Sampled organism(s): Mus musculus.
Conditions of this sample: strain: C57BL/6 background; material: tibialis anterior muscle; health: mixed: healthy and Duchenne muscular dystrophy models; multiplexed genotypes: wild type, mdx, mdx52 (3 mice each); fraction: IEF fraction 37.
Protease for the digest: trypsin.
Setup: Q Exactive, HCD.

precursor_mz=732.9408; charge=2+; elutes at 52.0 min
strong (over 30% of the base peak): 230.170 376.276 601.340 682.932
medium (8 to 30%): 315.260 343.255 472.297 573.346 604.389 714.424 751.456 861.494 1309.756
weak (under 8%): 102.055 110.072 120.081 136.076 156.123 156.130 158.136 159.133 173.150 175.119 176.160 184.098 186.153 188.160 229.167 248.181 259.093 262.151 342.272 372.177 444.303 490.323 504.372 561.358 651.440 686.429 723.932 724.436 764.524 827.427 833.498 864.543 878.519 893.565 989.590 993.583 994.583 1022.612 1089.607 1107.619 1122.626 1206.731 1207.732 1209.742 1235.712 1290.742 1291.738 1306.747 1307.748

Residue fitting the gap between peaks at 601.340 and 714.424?
For a gap of 113.084, the match is leucine or isoleucine (L/I), with residue mass 113.084.

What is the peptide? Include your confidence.
[+229.1629]-IEEIFK[+100.0160]K[+229.1629], probable

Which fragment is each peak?
- 102.055: imm. E
- 120.081: imm. F
- 230.170: intact tag
- 259.093: int EE
- 315.260: a1
- 343.255: b1
- 372.177: int EEI
- 376.276: y1
- 444.303: a2
- 472.297: b2
- 573.346: a3
- 601.340: b3
- 604.389: y2
- 686.429: a4
- 714.424: b4
- 723.932: parent-H2O²⁺
- 724.436: parent-H2O²⁺ 13C
- 751.456: y3
- 833.498: a5
- 861.494: b5
- 864.543: y4
- 993.583: y5
- 994.583: y5 13C
- 1089.607: b6
- 1122.626: y6

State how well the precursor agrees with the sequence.
+2.0 ppm, based on a calculated m/z of 732.9393.